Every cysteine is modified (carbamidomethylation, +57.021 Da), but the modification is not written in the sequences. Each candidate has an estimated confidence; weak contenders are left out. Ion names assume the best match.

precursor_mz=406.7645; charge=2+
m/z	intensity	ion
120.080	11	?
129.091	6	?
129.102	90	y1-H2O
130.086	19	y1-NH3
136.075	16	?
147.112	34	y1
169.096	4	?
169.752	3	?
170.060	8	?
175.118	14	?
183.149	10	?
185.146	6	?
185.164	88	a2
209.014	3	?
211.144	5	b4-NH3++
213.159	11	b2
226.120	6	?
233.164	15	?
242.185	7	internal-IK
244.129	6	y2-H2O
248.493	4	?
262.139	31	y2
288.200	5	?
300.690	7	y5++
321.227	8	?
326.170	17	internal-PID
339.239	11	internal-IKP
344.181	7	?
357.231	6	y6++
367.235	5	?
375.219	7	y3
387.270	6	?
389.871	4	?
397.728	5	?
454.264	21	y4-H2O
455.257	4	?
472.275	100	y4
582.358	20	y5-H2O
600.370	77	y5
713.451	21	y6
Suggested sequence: VIKPIDK
Conf.: 0.99
Mods: none; Calculated mass: 811.5167 Da; Matched intensity: 79%; Bond coverage: 6 of 6; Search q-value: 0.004; Neutral mass: 811.514 Da; Order not shown by the fragments: none

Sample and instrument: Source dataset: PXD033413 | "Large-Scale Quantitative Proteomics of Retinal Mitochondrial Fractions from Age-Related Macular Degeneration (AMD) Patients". This sample is of Homo sapiens origin. Experimental condition: material: retinal pigment epithelium, organelle-enriched fraction; clinical group: no AMD (Minnesota Grading System stage 1). Digest: trypsin. Acquisition was done on Orbitrap Fusion Lumos.